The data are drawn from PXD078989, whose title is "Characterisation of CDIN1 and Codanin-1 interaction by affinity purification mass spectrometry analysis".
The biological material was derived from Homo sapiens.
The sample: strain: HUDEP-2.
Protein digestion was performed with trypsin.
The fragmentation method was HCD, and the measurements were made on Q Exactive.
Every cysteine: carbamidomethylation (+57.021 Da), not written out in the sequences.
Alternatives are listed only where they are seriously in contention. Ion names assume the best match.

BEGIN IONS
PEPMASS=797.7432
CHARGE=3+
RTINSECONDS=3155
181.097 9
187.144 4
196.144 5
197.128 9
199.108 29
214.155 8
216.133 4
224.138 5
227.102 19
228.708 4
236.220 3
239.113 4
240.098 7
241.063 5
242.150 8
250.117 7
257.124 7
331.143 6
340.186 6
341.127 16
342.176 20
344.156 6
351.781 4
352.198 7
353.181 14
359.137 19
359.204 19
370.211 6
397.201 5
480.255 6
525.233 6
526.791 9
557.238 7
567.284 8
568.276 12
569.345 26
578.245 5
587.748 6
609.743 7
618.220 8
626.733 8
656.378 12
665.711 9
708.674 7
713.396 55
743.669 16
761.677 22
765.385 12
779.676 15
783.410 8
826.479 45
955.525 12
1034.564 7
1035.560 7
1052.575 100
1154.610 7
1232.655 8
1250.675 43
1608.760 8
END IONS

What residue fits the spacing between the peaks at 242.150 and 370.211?
The step is 128.061; glutamine (Q) has residue mass 128.059 and matches it.

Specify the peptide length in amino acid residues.
The peptide has 22 residues.

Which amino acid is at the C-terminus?
Arginine, written R.

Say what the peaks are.
m/z 1052.575: y10
m/z 713.396: y7
m/z 826.479: y8
m/z 1250.675: y12
m/z 199.108: int. PT
m/z 569.345: y5
m/z 342.176: y3-NH3
m/z 227.102: int. PE
m/z 359.204: y3
m/z 359.137: int. PTC
m/z 341.127: int. PTC-H2O
m/z 353.181: b3-NH3
m/z 955.525: y9
m/z 568.276: b5-NH3
m/z 656.378: y6
m/z 765.385: b7-H2O
m/z 181.097: int. PT-H2O
m/z 526.791: y10++
m/z 214.155: a2
m/z 567.284: b5-H2O
m/z 1232.655: y12-H2O
m/z 242.150: b2
m/z 257.124: int. QQ
m/z 1035.560: y10-H2O M+1
m/z 557.238: int. PTPTC
m/z 352.198: b3-H2O
m/z 1034.564: y10-H2O
m/z 344.156: int. QQS
m/z 480.255: b4-H2O
m/z 340.186: int. PEL
m/z 370.211: b3
m/z 224.138: b2-H2O

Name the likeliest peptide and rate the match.
#1 QLQQSPTPTCPTPELGSPLPSR - 0.99

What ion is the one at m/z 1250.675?
m/z 1250.675 is identified as y12, representing the last 12 residues (PTPELGSPLPSR), charge 1+.

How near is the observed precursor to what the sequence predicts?
Using the theoretical m/z of 797.7373, one obtains an error of +7.4 ppm.